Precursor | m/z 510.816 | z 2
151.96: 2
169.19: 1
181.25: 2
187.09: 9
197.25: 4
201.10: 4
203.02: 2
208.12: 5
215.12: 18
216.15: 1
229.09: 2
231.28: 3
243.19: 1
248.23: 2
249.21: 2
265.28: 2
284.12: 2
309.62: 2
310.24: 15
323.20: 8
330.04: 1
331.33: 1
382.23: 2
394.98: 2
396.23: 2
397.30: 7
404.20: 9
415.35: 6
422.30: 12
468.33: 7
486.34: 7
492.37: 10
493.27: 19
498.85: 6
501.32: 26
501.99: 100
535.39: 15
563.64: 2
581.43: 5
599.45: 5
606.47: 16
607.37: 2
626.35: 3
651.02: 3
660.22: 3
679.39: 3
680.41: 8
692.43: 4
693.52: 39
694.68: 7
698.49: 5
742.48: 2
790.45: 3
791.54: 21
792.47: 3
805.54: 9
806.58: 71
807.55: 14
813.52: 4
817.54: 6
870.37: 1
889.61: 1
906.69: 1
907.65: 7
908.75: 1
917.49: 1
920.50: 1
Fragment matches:
* 187.09 = a2+
* 197.25 = b2-H2O+
* 208.12 = y2+
* 215.12 = b2+
* 310.24 = b3-H2O+
* 323.20 = y3+
* 397.30 = b4-H2O+
* 404.20 = y8++ or y4-H2O+
* 415.35 = b4+
* 422.30 = y4+
* 468.33 = b5-H2O+
* 486.34 = b5+
* 501.99 = p-H2O++
* 535.39 = y5+
* 581.43 = b6-H2O+
* 599.45 = b6+
* 606.47 = y6+
* 607.37 = y6+ M+1
* 680.41 = b7-H2O+
* 693.52 = y7+
* 694.68 = y7+ M+1
* 698.49 = b7+
* 806.58 = y8+
* 807.55 = y8+ M+1
* 813.52 = b8+
* 907.65 = y9+
* 908.75 = y9+ M+1
Proposed sequence: LTLSALVDGK[+4.0251]
Match probability: 99%
Modifications: a SILAC label on K10
Calculated monoisotopic mass: 1019.6165 Da
Explained intensity: 71%
Bonds covered: 8 of 9
Stretches of unproven order: G9-K10

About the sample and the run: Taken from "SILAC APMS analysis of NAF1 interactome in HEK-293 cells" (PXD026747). In terms of species, the sample is from Homo sapiens. SILAC (light/medium/heavy) GFP-Trap IP, SDS-PAGE, ten gel slices, in-gel trypsin digestion, nanoLC on LTQ Orbitrap Elite, CID in ion trap. Conditions of this sample: strain: Flp-In T-REx 293; material: cells; time: 3 h induction. Enzyme: trypsin. Run on LTQ Orbitrap Elite. The fragment scans are low resolution (about ±0.5 m/z).